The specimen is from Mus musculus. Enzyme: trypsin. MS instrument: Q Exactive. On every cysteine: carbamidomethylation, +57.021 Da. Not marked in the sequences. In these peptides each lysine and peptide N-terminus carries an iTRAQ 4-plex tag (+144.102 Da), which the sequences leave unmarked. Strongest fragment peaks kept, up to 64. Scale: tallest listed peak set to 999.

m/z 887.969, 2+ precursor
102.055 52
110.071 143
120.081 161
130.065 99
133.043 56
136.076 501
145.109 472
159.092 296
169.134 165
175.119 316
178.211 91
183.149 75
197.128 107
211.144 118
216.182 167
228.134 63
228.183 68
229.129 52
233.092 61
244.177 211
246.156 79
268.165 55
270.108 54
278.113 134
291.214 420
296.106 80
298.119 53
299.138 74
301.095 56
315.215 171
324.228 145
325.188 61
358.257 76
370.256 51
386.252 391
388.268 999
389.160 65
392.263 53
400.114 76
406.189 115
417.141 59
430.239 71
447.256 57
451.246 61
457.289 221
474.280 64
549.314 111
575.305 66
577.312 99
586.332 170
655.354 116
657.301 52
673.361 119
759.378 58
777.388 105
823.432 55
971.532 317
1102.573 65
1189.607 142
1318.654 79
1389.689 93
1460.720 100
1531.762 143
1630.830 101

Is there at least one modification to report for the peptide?
No modification to report.

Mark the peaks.
175.119  y1 +R
246.156  y2 +A
406.189  y3 +C
971.532  y8
1102.573  y9 +M
1189.607  y10 +S
1318.654  y11 +E
1389.689  y12 +A
1460.720  y13 +A
1531.762  y14 +A
244.177  b1 +V
315.215  b2 +A
386.252  b3 +A
457.289  b4 +A
586.332  b5 +E
673.361  b6 +S
229.129  y2-NH3
389.160  y3-NH3
655.354  b6-H2O
216.182  a1
358.257  a3
324.228  int. PLL
102.055  imm. E
133.043  imm. C(cam)
145.109  cleaved tag

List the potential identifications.
VAAAESMPLLLECAR
Probability: 0.99